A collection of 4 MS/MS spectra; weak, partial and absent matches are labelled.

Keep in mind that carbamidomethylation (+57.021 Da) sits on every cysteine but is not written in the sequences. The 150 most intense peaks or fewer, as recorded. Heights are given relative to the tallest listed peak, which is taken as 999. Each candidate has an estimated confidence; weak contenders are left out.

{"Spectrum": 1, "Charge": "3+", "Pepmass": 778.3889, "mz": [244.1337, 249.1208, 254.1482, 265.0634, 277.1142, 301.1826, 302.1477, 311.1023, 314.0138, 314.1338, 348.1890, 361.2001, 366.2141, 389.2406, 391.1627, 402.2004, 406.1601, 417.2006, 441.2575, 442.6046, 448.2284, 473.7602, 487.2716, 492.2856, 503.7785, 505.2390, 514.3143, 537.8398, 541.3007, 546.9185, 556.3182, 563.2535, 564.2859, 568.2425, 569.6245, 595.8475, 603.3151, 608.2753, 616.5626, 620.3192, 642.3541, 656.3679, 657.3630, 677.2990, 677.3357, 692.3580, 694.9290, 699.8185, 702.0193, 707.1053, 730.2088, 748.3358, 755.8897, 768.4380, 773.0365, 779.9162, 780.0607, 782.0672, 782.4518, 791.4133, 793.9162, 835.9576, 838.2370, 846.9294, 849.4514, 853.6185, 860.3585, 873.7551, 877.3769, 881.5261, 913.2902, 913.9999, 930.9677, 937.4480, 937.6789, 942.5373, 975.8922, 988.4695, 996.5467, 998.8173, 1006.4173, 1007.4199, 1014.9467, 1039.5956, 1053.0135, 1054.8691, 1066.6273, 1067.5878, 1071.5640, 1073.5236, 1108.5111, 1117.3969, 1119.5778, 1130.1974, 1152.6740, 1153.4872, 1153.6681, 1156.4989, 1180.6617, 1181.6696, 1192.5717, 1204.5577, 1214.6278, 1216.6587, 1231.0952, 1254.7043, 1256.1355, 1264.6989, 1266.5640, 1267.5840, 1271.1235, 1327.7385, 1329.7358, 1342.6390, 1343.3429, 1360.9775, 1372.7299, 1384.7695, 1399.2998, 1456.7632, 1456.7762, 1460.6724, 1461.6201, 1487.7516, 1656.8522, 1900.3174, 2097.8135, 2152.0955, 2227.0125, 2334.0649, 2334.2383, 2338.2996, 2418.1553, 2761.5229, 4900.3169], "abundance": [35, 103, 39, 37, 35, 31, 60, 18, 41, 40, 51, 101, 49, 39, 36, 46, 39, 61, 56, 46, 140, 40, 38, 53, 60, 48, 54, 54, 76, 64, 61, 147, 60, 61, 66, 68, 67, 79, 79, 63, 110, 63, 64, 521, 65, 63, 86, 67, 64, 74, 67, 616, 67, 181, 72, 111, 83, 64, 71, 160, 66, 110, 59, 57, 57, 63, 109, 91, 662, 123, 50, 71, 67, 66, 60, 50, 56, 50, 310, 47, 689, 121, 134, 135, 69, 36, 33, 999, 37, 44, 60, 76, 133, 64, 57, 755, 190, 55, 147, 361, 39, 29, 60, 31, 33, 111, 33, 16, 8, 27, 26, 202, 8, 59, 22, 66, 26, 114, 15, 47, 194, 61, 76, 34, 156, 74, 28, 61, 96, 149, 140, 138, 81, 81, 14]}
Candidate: VTFHGILLDALFEEANDSWR (0.99)
Molecular formula: C107H157N27O32 | Error: -1.7 ppm | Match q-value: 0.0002 | Taxon: Mus musculus | Precursor neutral mass: 2332.145 Da
Fragment ions: 249.12 = int. TF | 348.19 = b3 | 361.20 = y2 | 406.16 = int. FEE | 441.26 = b8(2+) | 448.23 = y3 | 563.25 = y4 | 568.24 = y9-H2O(2+) | 677.30 = y5 | 748.34 = y6 | 768.44 = b7 | 860.36 = y7-NH3 | 877.38 = y7 | 881.53 = b8 | 996.55 = b9 | 1006.42 = y8 | 1007.42 = y8+i | 1039.60 = a10 | 1067.59 = b10 | 1152.67 = a11 | 1153.49 = y9 | 1180.66 = b11 | 1266.56 = y10 | 1327.74 = b12 | 1456.78 = b13 | 1656.85 = b15

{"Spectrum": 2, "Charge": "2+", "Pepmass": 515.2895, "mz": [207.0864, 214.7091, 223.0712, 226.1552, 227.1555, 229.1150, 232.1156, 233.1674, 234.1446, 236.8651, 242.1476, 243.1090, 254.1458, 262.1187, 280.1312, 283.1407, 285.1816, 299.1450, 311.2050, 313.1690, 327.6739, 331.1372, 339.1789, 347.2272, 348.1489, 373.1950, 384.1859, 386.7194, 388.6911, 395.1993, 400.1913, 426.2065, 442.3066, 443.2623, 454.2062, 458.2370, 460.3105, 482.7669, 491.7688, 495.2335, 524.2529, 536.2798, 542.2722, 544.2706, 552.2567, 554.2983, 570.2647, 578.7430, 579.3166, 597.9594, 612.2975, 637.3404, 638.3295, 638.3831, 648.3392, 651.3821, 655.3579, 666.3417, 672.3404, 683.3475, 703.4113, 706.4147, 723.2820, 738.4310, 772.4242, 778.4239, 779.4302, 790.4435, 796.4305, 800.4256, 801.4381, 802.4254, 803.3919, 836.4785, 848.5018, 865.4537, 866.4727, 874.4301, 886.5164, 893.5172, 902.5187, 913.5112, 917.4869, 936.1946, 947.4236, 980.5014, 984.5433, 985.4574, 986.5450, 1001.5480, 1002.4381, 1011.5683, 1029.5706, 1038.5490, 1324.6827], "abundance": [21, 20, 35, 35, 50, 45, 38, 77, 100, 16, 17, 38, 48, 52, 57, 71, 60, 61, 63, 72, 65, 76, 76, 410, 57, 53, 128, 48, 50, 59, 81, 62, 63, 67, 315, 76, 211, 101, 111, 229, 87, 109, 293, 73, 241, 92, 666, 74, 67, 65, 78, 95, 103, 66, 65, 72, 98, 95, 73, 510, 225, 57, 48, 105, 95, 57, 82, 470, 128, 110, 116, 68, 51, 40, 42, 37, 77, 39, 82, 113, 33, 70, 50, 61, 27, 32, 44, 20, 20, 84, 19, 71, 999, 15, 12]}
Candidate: GS[Dehydrated]LSGWILSK (0.75)
Precursor neutral mass: 1028.564 Da
Fragment ions: 234.14 = y2 | 331.14 = int. SGW | 347.23 = y3 | 384.19 = b5 | 386.72 = y7-H2O(2+) | 443.26 = y8-H2O(2+) | 460.31 = y4 | 542.27 = a6 | 552.26 = b6-H2O | 570.26 = b6 | 683.35 = b7 | 703.41 = y6 | 772.42 = y7-H2O | 778.42 = b8-H2O | 790.44 = y7 | 796.43 = b8 | 865.45 = b9-H2O | 1029.57 = precursor

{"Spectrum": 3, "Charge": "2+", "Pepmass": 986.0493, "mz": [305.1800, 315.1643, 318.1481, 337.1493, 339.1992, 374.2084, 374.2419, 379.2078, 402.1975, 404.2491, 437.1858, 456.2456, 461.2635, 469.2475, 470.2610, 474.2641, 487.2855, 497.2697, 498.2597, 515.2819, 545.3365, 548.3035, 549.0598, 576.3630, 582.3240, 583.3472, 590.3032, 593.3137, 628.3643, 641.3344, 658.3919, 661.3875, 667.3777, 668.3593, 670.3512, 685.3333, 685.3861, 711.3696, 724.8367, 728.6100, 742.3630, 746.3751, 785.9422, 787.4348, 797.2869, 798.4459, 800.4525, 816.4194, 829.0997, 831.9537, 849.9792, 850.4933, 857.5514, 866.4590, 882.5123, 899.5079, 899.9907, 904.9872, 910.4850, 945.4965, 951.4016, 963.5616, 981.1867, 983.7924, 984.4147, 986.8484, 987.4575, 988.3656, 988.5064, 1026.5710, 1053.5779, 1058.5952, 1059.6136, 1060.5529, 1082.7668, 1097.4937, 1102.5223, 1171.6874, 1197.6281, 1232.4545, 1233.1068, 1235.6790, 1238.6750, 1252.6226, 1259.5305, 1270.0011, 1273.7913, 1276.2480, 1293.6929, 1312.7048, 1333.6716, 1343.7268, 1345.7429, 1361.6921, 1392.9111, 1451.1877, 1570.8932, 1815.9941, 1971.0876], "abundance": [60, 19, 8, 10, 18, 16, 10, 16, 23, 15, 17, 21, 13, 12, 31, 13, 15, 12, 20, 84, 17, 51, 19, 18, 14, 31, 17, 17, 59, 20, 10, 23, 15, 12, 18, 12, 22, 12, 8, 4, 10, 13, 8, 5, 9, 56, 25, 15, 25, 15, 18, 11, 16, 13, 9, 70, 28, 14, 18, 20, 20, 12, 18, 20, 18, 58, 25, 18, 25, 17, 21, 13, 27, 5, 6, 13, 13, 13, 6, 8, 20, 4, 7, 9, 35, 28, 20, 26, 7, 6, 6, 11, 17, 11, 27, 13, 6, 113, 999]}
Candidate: SSVQLLGDLLFHISGVTGK (0.99)
Molecular formula: C89H147N23O27 | Error: +0.2 ppm | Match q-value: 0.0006 | Taxon: Mus musculus | Precursor neutral mass: 1970.084 Da
Fragment ions: 305.18 = y3 | 402.20 = b4 | 404.25 = y4 | 461.26 = y5 | 487.29 = a5 | 497.27 = b5-H2O | 498.26 = b5-NH3 | 515.28 = b5 | 548.30 = y6 | 628.36 = b6 | 661.39 = y7 | 667.38 = b7-H2O | 668.36 = b7-NH3 | 685.39 = b7 | 798.45 = y8 | 1026.57 = b10 | 1058.60 = y10 | 1171.69 = y11 | 1293.69 = b12-NH3 | 1343.73 = y13 | 1971.09 = precursor

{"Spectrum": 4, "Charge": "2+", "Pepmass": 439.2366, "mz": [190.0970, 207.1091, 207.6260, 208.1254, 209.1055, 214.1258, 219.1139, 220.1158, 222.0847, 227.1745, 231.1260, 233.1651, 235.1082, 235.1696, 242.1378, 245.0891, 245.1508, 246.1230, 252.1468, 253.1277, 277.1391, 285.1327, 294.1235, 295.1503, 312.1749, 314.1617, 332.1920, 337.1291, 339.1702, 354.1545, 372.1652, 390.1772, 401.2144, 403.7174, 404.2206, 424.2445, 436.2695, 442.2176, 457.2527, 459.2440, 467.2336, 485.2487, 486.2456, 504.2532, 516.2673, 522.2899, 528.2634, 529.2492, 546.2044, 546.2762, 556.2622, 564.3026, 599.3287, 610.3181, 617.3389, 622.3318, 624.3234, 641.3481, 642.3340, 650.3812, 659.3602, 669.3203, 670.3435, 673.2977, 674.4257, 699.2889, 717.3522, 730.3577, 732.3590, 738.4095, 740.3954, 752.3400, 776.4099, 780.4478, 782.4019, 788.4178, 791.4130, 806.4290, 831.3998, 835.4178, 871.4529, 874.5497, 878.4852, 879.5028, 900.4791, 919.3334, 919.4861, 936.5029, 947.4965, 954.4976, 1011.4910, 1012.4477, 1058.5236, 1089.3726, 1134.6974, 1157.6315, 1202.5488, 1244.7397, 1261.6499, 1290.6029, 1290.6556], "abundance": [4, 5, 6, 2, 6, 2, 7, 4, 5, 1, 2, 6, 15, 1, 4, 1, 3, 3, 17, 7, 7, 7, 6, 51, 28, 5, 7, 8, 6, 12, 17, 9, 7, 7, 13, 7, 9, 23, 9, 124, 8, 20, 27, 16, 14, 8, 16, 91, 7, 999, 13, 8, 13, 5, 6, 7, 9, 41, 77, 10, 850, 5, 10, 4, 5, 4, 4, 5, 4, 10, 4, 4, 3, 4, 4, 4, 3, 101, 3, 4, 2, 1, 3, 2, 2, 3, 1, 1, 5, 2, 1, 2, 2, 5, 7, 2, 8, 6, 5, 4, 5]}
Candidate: AFISFHR (0.99)
Molecular formula: C42H60N12O9 | Error: -2.2 ppm | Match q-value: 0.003 | Taxon: Mus musculus | Precursor neutral mass: 876.459 Da
Fragment ions: 219.11 = b2 | 235.11 = int. SF | 285.13 = int. FH | 295.15 = y2-NH3 | 312.17 = y2 | 332.19 = b3 | 354.15 = int. SFH-H2O | 372.17 = int. SFH | 401.21 = b4-H2O | 403.72 = y6(2+) | 442.22 = y3-NH3 | 459.24 = y3 | 485.25 = int. ISFH | 528.26 = y4-H2O | 529.25 = y4-NH3 | 546.28 = y4 | 641.35 = y5-H2O | 642.33 = y5-NH3 | 659.36 = y5 | 788.42 = y6-H2O | 806.43 = y6

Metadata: Sample: Mus musculus. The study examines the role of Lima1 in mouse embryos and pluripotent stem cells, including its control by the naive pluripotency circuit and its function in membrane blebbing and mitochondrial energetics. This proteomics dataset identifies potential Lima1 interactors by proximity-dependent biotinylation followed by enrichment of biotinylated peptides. Proteolysis: trypsin. MS/MS acquired on timsTOF Pro. Where isotope peaks gave a fragment's charge, it was converted to its singly charged m/z.